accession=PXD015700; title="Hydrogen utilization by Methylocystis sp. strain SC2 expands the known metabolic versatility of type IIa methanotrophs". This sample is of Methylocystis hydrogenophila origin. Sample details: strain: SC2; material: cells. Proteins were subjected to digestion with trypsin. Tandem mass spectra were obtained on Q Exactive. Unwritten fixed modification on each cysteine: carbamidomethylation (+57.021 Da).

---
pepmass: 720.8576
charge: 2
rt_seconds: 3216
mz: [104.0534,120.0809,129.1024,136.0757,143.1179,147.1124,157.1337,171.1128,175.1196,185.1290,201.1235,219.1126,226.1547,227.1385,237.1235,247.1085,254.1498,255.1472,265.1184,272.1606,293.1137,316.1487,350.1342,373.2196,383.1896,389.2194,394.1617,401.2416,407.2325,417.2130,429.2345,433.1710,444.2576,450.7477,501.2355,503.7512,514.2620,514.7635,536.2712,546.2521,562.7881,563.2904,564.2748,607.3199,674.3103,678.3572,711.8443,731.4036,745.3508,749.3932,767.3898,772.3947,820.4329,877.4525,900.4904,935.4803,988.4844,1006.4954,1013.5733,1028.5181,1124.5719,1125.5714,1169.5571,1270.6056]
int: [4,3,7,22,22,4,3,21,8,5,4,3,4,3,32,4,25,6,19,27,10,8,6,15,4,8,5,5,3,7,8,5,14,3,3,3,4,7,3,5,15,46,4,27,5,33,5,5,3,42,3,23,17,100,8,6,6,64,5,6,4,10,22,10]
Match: GLTYEGAAAYATPR - 0.99
Calculated monoisotopic mass: 1439.7045 Da | Mass error: -2.7 ppm | Intensity explained: 70% | Bond coverage: 12 of 13 | Observed mass: 1439.701 Da | Order not shown by the fragments: G1-L2
Annotation: 175.1196 = y(1)+; 373.2196 = y(3)+; 444.2576 = y(4)+; 607.3199 = y(5)+; 678.3572 = y(6)+; 749.3932 = y(7)+; 820.4329 = y(8)+; 877.4525 = y(9)+; 1006.4954 = y(10)+; 503.7512 = y(10)++; 1270.6056 = y(12)+; 171.1128 = b(2)+; 272.1606 = b(3)+; 1169.5571 = b(12)+; 255.1472 = y(2)-NH3+; 988.4844 = y(10)-H2O+; 254.1498 = b(3)-H2O+; 417.2130 = b(4)-H2O+; 546.2521 = b(5)-H2O+; 674.3103 = b(7)-H2O+; 745.3508 = b(8)-H2O+; 143.1179 = a(2)+; 237.1235 = int. TY-CO; 247.1085 = int. TY-H2O; 265.1184 = int. TY; 293.1137 = int. YE; 350.1342 = int. YEG; 394.1617 = int. TYE; 136.0757 = imm. Y